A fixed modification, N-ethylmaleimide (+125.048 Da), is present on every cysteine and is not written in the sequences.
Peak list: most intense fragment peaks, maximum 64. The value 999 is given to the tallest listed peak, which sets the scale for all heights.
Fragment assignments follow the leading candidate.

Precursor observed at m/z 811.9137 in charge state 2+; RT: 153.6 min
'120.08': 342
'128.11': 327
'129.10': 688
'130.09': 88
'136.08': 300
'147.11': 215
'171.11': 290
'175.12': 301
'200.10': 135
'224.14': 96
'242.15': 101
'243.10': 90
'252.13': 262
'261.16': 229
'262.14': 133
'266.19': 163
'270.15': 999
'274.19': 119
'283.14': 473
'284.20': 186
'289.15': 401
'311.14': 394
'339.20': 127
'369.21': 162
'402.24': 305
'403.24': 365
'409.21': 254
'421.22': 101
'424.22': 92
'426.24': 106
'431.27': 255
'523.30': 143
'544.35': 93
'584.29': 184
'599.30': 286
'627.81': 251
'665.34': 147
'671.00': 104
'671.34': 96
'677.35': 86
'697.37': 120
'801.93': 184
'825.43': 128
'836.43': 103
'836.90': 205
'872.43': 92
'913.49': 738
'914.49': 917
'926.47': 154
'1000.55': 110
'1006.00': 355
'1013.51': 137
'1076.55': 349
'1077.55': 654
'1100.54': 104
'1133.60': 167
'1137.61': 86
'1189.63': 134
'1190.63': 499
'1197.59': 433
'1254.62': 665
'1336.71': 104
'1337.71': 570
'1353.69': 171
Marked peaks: 175.12 = y1 +R, 274.19 = y2 +V, 421.22 = y3 +M[Oxidation], 584.29 = y4 +Y, 697.37 = y5 +L, 825.43 = y6 +Q, 1013.51 = y8 +ST, 1100.54 = y9 +S, 1197.59 = y10 +P, 599.30 = y10^2, 1254.62 = y11 +G, 627.81 = y11^2, 1353.69 = y12 +V, 677.35 = y12^2, 270.15 = b2 +[Acetyl]-LN, 369.21 = b3 +V, 426.24 = b4 +G, 1133.60 = y10-CH4SO, 252.13 = b2-H2O, 409.21 = b4-NH3, 128.11 = a1, 242.15 = a2, 136.08 = Y immonium
Possible identities:
1. [Acetyl]-LNVGPSSTQLYM[Oxidation]VR (prob. 80%)
Measured neutral mass: 1621.813 Da

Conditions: In terms of species, the sample is from Drosophila melanogaster. Sample conditions: strain: S2R+; material: cells; genotype: control knockdown (lacZ dsRNA). Digestion was done with trypsin. Recorded with HCD fragmentation (instrument: Q Exactive Plus).